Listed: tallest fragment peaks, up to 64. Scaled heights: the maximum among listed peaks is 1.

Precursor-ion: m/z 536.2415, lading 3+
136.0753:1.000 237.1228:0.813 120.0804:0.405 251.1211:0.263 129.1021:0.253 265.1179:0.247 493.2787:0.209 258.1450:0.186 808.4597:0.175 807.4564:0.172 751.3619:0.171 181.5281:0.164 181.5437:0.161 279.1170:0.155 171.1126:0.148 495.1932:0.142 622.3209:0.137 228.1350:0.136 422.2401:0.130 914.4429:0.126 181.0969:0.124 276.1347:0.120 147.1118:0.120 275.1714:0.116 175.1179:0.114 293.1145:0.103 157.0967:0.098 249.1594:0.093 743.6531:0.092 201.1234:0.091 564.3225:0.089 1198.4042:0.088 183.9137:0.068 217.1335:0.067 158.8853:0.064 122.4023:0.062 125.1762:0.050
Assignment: MFTDPTYEEAFQK, secure
Modified residues: none
Elemental formula: C73H103N15O24S
Monoisotopic mass: 1605.7021 Da
Intensity explained: 68%
Cleavages seen: 8 of 12
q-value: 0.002
Order not fixed by the main ion series: M1-F2, T3-D4, P5-Y7
Fragment ions: Imm-F (120.0804); y1-H2O (129.1021); Imm-Y (136.0753); y1 (147.1118); int(TY-CO) (237.1228); a2 (251.1211); y2-NH3 (258.1450); int(TY) (265.1179); y2 (275.1714); int(FQ) (276.1347); b2 (279.1170); int(YE) (293.1145); y3 (422.2401); y4 (493.2787); b4 (495.1932); y5 (622.3209); y6 (751.3619)

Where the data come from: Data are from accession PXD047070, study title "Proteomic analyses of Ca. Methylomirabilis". In terms of species, the sample is from Methylomirabilis (SeqCode). Digestion was done with trypsin. Fragmentation = HCD.